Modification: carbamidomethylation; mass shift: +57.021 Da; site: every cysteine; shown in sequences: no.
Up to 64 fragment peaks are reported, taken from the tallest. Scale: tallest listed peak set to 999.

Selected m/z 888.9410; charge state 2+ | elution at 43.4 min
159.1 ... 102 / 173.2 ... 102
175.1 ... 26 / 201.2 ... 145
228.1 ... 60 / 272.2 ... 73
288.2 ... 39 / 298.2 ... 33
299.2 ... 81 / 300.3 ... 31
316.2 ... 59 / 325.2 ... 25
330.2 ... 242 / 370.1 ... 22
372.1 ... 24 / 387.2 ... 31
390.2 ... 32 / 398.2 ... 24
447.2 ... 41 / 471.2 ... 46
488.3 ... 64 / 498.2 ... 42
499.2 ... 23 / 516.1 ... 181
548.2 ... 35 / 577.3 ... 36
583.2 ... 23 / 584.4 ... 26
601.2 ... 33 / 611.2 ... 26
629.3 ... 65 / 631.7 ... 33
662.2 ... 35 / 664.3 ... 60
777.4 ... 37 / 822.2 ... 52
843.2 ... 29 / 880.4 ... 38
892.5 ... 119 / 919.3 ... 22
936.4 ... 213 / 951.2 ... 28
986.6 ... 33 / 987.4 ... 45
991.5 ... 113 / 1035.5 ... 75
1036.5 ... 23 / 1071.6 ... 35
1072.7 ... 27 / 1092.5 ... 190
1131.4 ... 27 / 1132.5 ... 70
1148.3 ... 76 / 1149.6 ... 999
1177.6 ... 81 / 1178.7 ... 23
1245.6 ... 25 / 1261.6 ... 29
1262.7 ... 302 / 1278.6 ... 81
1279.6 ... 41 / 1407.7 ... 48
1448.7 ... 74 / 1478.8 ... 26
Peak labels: 577.3 = y6, 664.3 = y7, 777.4 = y8, 892.5 = y9, 991.5 = y10, 1177.6 = y11, 1278.6 = y12, 1407.7 = y13, 1478.8 = y14, 228.1 = b2, 299.2 = b3, 370.1 = b4, 1261.6 = y12-NH3, 583.2 = b6-NH3, 471.2 = a5, 159.1 = immonium W, 1178.7 = y11 13C, 1279.6 = y12 13C
Suggested sequence: LNAAETWVDISSNTAGK (prob. 99%)
Elemental formula: C76H121N21O28
Theoretical neutral mass: 1775.8690 Da
Mass error: -0.9 ppm
Share of listed intensity explained: 21%
Bond coverage: 10 of 16
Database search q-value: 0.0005
Organism: Homo sapiens
Precursor neutral mass: 1775.867 Da
Cleavage: one end was not made by the enzyme
Order not shown by the fragments: L1-N2, S12-K17

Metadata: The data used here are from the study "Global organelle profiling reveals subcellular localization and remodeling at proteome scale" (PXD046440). Species in the dataset: Homo sapiens and Human coronavirus OC43. The study maps the subcellular location of human proteins by immuno-capture of organelles and subcellular structures from HEK293 cells carrying CRISPR-introduced endogenous tags, followed by mass spectrometry. It also profiles how protein localization changes after infection with coronavirus OC43. A centrifugation-based nuclear/organelle/cytosol fractionation complements the immunoprecipitations. Experimental condition: strain: HEK293; material: cells. Protease used: trypsin. Note that the data were acquired on Orbitrap Fusion Lumos with HCD fragmentation. Fragment m/z values are accurate only to about 0.5.